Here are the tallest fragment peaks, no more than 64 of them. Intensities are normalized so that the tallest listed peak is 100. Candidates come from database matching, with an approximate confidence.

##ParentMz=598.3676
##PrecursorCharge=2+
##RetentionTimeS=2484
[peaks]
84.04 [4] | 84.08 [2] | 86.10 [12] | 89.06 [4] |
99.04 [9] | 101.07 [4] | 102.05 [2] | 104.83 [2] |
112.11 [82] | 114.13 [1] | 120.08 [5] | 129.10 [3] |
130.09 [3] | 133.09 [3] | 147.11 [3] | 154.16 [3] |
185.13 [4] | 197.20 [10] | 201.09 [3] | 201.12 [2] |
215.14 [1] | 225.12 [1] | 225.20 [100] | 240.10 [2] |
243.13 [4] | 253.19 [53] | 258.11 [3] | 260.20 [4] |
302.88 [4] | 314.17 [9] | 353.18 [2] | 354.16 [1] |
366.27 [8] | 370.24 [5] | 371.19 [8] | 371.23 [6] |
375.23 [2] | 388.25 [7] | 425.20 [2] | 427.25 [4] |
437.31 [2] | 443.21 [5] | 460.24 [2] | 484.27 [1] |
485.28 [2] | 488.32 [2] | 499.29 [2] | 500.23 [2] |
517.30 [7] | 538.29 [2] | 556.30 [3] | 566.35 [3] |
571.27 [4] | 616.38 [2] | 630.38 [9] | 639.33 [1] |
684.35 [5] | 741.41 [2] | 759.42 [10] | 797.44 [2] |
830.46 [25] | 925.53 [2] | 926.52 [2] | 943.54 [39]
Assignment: [+26.0157]-ILLAELEQLK, 80% / something else, 20%
Observed mass: 1194.721 Da
Matched peaks: 84.04 -> E-H2O immonium | 84.08 -> K-NH3 immonium | 86.10 -> L/I immonium | 101.07 -> Q immonium | 102.05 -> E immonium | 112.11 -> a1 | 129.10 -> y1-H2O | 130.09 -> y1-NH3 | 147.11 -> y1 | 185.13 -> internal LA | 201.09 -> internal AE | 215.14 -> internal EL-CO | 225.12 -> internal EL-H2O | 225.20 -> a2 | 240.10 -> internal EQ-H2O | 243.13 -> internal EL | 253.19 -> b2 | 258.11 -> internal EQ | 260.20 -> y2 | 314.17 -> internal LAE | 353.18 -> internal LEQ-H2O | 366.27 -> b3 | 370.24 -> y3-H2O | 371.19 -> internal LEQ | 371.23 -> y3-NH3 | 388.25 -> y3 | 427.25 -> internal LLAE | 437.31 -> b4 | 443.21 -> internal AELE | 484.27 -> internal LEQL | 499.29 -> y4-H2O | 500.23 -> internal ELEQ | 517.30 -> y4 | 566.35 -> b5 | 630.38 -> y5 | 741.41 -> y6-H2O | 759.42 -> y6 | 830.46 -> y7 | 925.53 -> y8-H2O | 926.52 -> y8-NH3 | 943.54 -> y8

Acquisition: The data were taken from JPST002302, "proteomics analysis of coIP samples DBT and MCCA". The sample was taken from Mus musculus. Recorded for this sample: treatment: anti-MCCA antibody pull-down. Proteolysis: trypsin. Instrument and fragmentation method: Q Exactive, HCD.